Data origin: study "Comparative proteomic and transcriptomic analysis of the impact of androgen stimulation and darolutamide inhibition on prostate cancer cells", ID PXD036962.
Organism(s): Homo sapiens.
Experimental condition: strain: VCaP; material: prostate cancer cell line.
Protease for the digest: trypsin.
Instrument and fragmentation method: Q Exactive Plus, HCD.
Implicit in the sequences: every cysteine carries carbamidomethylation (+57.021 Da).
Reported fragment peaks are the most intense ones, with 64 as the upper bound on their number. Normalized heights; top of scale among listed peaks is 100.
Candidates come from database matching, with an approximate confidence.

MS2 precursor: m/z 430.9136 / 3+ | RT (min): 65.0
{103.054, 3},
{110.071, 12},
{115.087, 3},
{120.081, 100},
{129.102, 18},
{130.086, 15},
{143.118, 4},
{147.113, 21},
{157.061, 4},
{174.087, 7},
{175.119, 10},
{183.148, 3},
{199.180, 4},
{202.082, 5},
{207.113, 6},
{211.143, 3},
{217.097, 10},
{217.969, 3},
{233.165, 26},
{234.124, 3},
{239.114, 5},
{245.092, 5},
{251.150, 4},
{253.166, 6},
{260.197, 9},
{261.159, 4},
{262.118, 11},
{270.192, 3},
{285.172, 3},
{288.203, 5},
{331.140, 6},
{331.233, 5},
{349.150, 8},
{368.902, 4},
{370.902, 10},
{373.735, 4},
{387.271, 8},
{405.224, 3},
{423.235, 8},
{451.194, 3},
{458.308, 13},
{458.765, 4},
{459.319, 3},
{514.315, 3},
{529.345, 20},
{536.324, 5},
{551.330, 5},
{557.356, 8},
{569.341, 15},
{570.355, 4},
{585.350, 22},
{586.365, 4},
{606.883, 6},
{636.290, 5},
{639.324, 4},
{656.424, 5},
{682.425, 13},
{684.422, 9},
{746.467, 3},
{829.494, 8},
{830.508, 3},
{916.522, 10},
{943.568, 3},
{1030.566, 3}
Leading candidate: IFNSFLHTALK
Certainty: 0.99
Mods: none; Chemical formula: C62H95N15O15; Precursor error: +4.5 ppm; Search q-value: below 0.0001; Precursor neutral mass: 1289.719 Da; Order not shown by the fragments: I1-F2, H7-T8
Peak annotations:
{103.054, 3} <unassigned>,
{110.071, 12} <immonium H>,
{115.087, 3} <unassigned>,
{120.081, 100} <immonium F>,
{129.102, 18} <y1-H2O>,
{130.086, 15} <y1-NH3>,
{143.118, 4} <unassigned>,
{147.113, 21} <y1>,
{157.061, 4} <unassigned>,
{174.087, 7} <NS-CO internal>,
{175.119, 10} <unassigned>,
{183.148, 3} <unassigned>,
{199.180, 4} <unassigned>,
{202.082, 5} <NS internal>,
{207.113, 6} <unassigned>,
{211.143, 3} <unassigned>,
{217.097, 10} <unassigned>,
{217.969, 3} <unassigned>,
{233.165, 26} <a2>,
{234.124, 3} <FN-CO internal>,
{239.114, 5} <HT internal>,
{245.092, 5} <unassigned>,
{251.150, 4} <LH internal>,
{253.166, 6} <unassigned>,
{260.197, 9} <y2>,
{261.159, 4} <b2>,
{262.118, 11} <FN internal>,
{270.192, 3} <unassigned>,
{285.172, 3} <y5++>,
{288.203, 5} <unassigned>,
{331.140, 6} <FNS-H2O internal>,
{331.233, 5} <y3>,
{349.150, 8} <FNS internal>,
{368.902, 4} <unassigned>,
{370.902, 10} <unassigned>,
{373.735, 4} <unassigned>,
{387.271, 8} <unassigned>,
{405.224, 3} <unassigned>,
{423.235, 8} <LHTA internal>,
{451.194, 3} <unassigned>,
{458.308, 13} <unassigned>,
{458.765, 4} <y8++>,
{459.319, 3} <unassigned>,
{514.315, 3} <unassigned>,
{529.345, 20} <unassigned>,
{536.324, 5} <unassigned>,
{551.330, 5} <y5-H2O>,
{557.356, 8} <unassigned>,
{569.341, 15} <y5>,
{570.355, 4} <unassigned>,
{585.350, 22} <unassigned>,
{586.365, 4} <unassigned>,
{606.883, 6} <unassigned>,
{636.290, 5} <unassigned>,
{639.324, 4} <unassigned>,
{656.424, 5} <unassigned>,
{682.425, 13} <y6>,
{684.422, 9} <unassigned>,
{746.467, 3} <unassigned>,
{829.494, 8} <y7>,
{830.508, 3} <unassigned>,
{916.522, 10} <y8>,
{943.568, 3} <unassigned>,
{1030.566, 3} <y9>